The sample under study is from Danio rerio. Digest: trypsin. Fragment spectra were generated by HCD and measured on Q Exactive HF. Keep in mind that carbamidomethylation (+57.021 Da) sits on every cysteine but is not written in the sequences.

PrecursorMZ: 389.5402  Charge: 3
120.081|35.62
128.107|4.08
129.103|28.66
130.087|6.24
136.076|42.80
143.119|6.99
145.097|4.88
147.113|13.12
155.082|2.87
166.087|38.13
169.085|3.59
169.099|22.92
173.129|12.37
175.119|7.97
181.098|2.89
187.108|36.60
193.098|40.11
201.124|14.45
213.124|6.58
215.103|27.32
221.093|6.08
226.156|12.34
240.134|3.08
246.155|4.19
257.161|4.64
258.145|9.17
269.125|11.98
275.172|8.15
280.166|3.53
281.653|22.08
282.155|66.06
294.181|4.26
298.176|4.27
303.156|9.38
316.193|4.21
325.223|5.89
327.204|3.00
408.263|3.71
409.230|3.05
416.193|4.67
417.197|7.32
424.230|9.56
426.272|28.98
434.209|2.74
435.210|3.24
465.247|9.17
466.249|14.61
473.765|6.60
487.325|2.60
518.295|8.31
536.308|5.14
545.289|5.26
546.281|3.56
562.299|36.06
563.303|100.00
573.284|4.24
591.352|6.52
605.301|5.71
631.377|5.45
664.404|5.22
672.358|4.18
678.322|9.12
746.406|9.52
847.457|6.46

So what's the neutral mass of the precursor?
The m/z less the proton mass (1.00728), all multiplied by 3, is 1165.599 Da.

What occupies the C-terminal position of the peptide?
The residue is lysine (K).

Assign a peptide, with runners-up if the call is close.
GYVTDIKDQK (near certain, 99%)

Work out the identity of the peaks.
y1 at 147.113; y2 at 275.172; y4 at 518.295; y5 at 631.377; y5++ at 316.193; y6 at 746.406; y7 at 847.457; y7++ at 424.230; y8++ at 473.765; b2 at 221.093; y1-H2O at 129.103; y1-NH3 at 130.087; y2-H2O at 257.161; y2-NH3 at 258.145; y8-NH3++ at 465.247; a2 at 193.098; imm(Y) at 136.076

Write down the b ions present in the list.
b2.

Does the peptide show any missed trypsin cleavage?
1, namely after K7.

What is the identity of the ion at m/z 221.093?
The annotation at m/z 221.093 is b2, which stands for the first 2 residues (GY), charge 1+.